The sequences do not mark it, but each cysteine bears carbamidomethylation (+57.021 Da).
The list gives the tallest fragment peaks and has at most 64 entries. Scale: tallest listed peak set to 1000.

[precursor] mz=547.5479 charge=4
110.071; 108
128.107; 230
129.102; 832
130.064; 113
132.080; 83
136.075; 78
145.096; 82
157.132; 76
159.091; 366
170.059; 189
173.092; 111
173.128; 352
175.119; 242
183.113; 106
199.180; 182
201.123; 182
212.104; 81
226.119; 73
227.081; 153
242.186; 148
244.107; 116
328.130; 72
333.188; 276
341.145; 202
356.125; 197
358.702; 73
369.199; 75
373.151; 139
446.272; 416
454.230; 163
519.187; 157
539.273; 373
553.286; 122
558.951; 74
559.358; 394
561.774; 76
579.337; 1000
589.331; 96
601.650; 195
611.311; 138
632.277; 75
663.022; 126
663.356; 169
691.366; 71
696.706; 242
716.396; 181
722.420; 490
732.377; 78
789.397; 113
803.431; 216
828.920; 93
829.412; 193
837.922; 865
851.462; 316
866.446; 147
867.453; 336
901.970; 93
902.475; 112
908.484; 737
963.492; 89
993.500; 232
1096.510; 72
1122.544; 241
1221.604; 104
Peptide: VTALKPNELVEW(+3.99)SHPLGHR
Match confidence: 0.90
Calculated mass: 2186.1596 Da; Error: +1.3 ppm; Backbone bonds with an ion: 14 of 18; Organism: Mycobacterium tuberculosis; Neutral mass: 2186.162 Da
Assignments: 110.07 = imm(H); 145.10 = int(TA-CO); 159.09 = imm(W); 173.09 = int(TA); 173.13 = a2; 175.12 = y1; 183.11 = b2-H2O; 201.12 = b2; 212.10 = int(PN); 242.19 = int(LK); 341.15 = int(PNE); 358.70 = y6^2; 369.20 = y3; 454.23 = int(PNEL); 558.95 = y14^3; 561.77 = y9^2; 579.34 = y5; 589.33 = b11-NH3^2; 601.65 = y15^3; 611.31 = y10^2; 663.02 = y17^3; 663.36 = y17^3 13C; 696.71 = y18^3; 716.40 = y6; 732.38 = y12^2; 789.40 = y13^2; 803.43 = y7; 828.92 = y14-H2O^2; 829.41 = y14-NH3^2; 837.92 = y14^2; 901.97 = y15^2; 902.48 = y15^2 13C; 993.50 = y8; 1122.54 = y9; 1221.60 = y10

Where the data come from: The analysed material came from Mycobacterium tuberculosis H37Rv. The proteins underwent trypsin digestion. Measured on Orbitrap Eclipse.